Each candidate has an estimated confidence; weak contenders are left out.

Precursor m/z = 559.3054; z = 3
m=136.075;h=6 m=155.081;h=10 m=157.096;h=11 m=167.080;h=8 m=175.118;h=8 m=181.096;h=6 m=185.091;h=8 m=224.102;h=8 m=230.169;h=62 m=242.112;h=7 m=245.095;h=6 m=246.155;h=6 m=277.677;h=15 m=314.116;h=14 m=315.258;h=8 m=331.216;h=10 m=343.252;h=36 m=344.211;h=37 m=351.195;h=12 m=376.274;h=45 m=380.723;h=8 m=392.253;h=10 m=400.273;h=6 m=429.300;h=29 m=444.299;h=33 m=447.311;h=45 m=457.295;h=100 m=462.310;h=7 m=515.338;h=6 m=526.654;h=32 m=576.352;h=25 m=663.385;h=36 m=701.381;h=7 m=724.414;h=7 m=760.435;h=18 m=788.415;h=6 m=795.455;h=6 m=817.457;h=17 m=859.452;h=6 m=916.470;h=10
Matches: {"(+229.16)-NIPM(+15.99)SAGPSEAK(+229.16)": "99%"}
Modified residues: a TMT 6/10/11-plex tag on the N-terminus, oxidation on M4 and a TMT 6/10/11-plex tag on K12
Molecular formula: C66[13C]8H124N16[15N]2O23S
Theoretical neutral mass: 1674.9017 Da
Error: -4.3 ppm
Share of listed intensity explained: 71%
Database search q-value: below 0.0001
From protein: Phosphatidylinositol 3,4,5-trisphosphate 5-phosphatase 1 (Inpp5d, Q9ES52)
Position in protein: 133-144
Taxon: Mus musculus
Order taken from the database: P3-M4
Peak labels: 155.081 (internal-GP) | 157.096 (internal-PS-CO) | 167.080 (internal-PS-H2O) | 185.091 (internal-PS) | 224.102 (internal-GPS-H2O) | 230.169 (intact tag) | 242.112 (internal-GPS) | 245.095 (internal-PM(+15.99)) | 344.211 (b1) | 376.274 (y1) | 380.723 (y5++) | 429.300 (a2) | 447.311 (y2) | 457.295 (b2) | 576.352 (y3) | 663.385 (y4) | 701.381 (b4) | 724.414 (b5-CH4SO) | 760.435 (y5) | 788.415 (b5) | 795.455 (b6-CH4SO) | 817.457 (y6) | 859.452 (b6) | 916.470 (b7)

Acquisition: In terms of species, the sample is from Mus musculus. Sample conditions: material: CD4+ T cell blasts; extract: streptavidin affinity purification; mixed: p110δ-AviTag vs control pull-down, unstimulated vs TCR-stimulated. The digesting enzyme was trypsin. Fragmentation: HCD; instrument: Q Exactive Plus.